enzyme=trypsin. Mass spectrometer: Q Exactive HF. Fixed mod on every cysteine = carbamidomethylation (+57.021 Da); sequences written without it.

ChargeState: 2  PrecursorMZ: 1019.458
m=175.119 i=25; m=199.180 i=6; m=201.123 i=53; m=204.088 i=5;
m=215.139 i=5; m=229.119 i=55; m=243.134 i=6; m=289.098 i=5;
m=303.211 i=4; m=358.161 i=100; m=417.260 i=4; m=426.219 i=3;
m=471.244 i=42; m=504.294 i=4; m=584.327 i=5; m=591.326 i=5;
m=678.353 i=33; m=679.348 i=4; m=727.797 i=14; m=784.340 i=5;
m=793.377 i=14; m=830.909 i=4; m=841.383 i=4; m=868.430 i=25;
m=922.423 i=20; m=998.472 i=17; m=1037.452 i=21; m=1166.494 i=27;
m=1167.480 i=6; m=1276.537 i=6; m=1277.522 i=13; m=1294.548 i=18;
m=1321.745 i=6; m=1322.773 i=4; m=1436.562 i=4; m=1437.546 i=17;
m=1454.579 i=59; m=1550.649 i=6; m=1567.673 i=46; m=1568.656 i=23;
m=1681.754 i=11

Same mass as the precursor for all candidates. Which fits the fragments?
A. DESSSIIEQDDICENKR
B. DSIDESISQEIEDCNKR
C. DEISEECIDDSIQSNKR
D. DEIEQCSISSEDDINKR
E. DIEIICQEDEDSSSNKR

E. Count the b and y ions that match: 3 for A, 3 for B, 5 for C, 4 for D and 19 for E.

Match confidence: 99%
Peak labels: 175.119 y1+, 303.211 y2+, 417.260 y3+, 504.294 y4+, 591.326 y5+, 678.353 y6+, 793.377 y7+, 922.423 y8+, 1037.452 y9+, 1166.494 y10+, 1294.548 y11+, 1454.579 y12+, 727.797 y12++, 1567.673 y13+, 784.340 y13++, 229.119 b2+, 358.161 b3+, 471.244 b4+, 584.327 b5+, 1276.537 y11-H2O+, 1277.522 y11-NH3+, 1436.562 y12-H2O+, 1437.546 y12-NH3+, 1550.649 y13-NH3+, 201.123 a2+, 215.139 internal IE-CO, 243.134 internal IE, 289.098 internal CQ